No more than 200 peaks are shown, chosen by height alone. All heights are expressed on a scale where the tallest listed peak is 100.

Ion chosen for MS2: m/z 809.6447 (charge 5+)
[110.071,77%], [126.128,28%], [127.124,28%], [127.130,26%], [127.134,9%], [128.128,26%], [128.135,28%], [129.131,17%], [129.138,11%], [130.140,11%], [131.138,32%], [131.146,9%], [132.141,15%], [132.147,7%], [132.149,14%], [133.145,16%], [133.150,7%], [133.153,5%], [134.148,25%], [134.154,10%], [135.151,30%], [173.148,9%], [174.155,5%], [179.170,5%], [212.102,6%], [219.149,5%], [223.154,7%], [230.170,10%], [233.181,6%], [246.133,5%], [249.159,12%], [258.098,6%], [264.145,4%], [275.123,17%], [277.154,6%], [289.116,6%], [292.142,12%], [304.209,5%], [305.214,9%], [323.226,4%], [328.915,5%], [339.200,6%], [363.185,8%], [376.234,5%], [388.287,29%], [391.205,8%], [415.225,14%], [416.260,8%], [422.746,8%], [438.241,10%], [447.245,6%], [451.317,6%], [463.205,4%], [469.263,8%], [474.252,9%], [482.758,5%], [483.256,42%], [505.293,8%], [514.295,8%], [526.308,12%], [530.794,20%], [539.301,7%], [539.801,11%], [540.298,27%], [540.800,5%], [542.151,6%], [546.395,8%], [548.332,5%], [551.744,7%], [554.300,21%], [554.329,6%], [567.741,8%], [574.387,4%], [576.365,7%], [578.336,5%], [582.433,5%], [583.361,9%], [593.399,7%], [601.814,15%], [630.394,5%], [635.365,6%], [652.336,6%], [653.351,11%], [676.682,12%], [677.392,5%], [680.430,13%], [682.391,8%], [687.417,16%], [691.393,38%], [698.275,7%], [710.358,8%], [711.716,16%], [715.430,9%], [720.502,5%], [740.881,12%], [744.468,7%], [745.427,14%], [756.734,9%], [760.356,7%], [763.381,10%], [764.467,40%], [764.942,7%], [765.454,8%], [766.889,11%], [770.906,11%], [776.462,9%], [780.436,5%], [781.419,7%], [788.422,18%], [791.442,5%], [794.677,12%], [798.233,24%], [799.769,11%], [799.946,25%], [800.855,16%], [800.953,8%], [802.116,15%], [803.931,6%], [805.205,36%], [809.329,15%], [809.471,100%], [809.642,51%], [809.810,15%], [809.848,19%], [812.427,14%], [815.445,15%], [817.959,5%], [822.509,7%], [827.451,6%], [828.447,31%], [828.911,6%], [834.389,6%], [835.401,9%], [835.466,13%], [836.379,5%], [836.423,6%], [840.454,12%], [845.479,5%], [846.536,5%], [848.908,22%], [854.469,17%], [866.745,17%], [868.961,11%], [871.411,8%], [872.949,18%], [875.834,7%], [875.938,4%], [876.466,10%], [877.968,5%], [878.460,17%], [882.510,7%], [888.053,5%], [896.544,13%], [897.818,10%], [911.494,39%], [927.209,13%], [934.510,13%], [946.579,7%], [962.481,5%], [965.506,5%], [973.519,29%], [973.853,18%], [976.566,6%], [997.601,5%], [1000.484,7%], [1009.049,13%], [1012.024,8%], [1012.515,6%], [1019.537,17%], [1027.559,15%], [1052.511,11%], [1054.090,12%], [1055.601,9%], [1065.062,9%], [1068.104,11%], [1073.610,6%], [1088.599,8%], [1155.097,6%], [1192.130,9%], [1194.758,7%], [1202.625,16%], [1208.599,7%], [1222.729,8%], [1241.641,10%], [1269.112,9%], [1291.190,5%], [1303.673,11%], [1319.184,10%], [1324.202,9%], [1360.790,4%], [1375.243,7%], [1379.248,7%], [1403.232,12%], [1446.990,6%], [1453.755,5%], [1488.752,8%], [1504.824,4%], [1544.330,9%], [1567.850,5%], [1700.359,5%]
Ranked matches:
1. [TMTpro]-ALSDHHIYLEGTLLK[TMTpro]PNMVTPGHAC[Carbamidomethyl]TQK[TMTpro], confident, 99%
Formula: C161[13C]21H294N42[15N]6O50S2 | Cleavages seen: 17 of 27 | Source protein: Fructose-bisphosphate aldolase A (ALDOA, P04075) | Location: 216-243 | Residues whose order the peaks leave open: A1-S3, L9-E10, T12-L13, P16-V19, P21-H23, T26-Q27
Explained peaks: 110.071: imm. H; 126.128: reporter; 127.124: reporter; 127.130: reporter; 127.134: reporter; 128.128: reporter; 128.135: reporter; 129.131: reporter; 129.138: reporter; 130.140: reporter; 131.138: reporter; 131.146: reporter; 132.141: reporter; 132.147: reporter; 132.149: reporter; 133.145: reporter; 133.150: reporter; 133.153: reporter; 134.148: reporter; 134.154: reporter; 135.151: reporter; 292.142: internal PGH; 305.214: tag ion; 447.245: y5-H2O^2; 451.317: y1; 474.252: b6-H2O^2; 483.256: b6^2; 530.794: b7-H2O^2; 539.801: b7^2; 576.365: b3; 601.814: y8^2; 652.336: y9^2; 680.430: y3; 691.393: b4; 770.906: b11^2; 809.642: p^5; 809.848: p^5+i; 812.427: b12-H2O^2; 828.447: b5; 835.466: y17^3; 840.454: y4; 854.469: y18^3; 868.961: b13-H2O^2; 872.949: y13^2; 877.968: b13^2; 911.494: y5; 934.510: b14^2; 965.506: b6; 1202.625: y8; 1241.641: b8; 1303.673: y9

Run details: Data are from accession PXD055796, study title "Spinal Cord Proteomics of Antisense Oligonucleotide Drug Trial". Taxonomy: Homo sapiens. Conditions of this sample: run type: fraction series; material: spinal cord tissue; extract: high-pH reversed-phase peptide fraction; fraction: 24. Digestion of the proteins employed trypsin. Spectra from Orbitrap Astral, fragmentation method HCD.